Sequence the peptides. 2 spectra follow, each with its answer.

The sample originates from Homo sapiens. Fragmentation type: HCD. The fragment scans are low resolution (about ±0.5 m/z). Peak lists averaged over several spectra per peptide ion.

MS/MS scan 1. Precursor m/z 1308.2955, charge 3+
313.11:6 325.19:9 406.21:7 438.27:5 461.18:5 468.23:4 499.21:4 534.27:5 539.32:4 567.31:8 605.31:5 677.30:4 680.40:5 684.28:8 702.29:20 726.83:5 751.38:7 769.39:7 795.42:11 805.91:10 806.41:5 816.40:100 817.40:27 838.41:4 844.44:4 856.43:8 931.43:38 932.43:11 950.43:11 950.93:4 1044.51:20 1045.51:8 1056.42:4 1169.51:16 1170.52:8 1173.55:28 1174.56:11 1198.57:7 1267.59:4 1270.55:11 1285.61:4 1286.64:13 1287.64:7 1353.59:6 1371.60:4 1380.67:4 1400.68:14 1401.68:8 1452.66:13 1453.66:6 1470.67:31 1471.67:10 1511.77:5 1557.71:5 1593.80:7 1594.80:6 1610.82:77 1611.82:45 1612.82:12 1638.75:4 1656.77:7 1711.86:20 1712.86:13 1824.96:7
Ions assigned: b4-H2O at 461.18; y4 at 468.23; y5 at 605.31; y13++ at 805.91; y14++ at 856.43; y7 at 931.43; y7 isotope at 932.43; y10-H2O at 1267.59; y10 at 1285.61; y25++ at 1452.66; y12 at 1511.77; y13-NH3 at 1593.80; y13 at 1610.82; y13 isotope at 1611.82; y14 at 1711.86; y14 isotope at 1712.86
Sequence: FTETHYLQDGTDVSLARNYTVILGHC[Carbamidomethyl]YYHGHVR - good, 90%
Modifications: carbamidomethylation on C26 | Explained intensity: 34% | Residues whose order the peaks leave open: F1-Q8, D9-Y19, G24-C26, G30-R33

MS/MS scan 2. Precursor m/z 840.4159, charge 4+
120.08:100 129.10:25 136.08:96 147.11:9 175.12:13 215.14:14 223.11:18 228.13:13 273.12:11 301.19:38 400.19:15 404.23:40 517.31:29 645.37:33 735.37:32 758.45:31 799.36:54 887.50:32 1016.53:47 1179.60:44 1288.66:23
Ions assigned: immonium F at 120.08; y1-H2O at 129.10; y1 at 147.11; y3 at 404.23; y4 at 517.31; y5 at 645.37; y6 at 758.45; y7 at 887.50; y8 at 1016.53
Sequence: EHIHSC[Carbamidomethyl]QFGNFLGNC[Carbamidomethyl]QKEREELKLKEK - good, 90%
Modifications: carbamidomethylation on C6 and carbamidomethylation on C15 | Explained intensity: 48% | Residues whose order the peaks leave open: E1-R19, K25-E26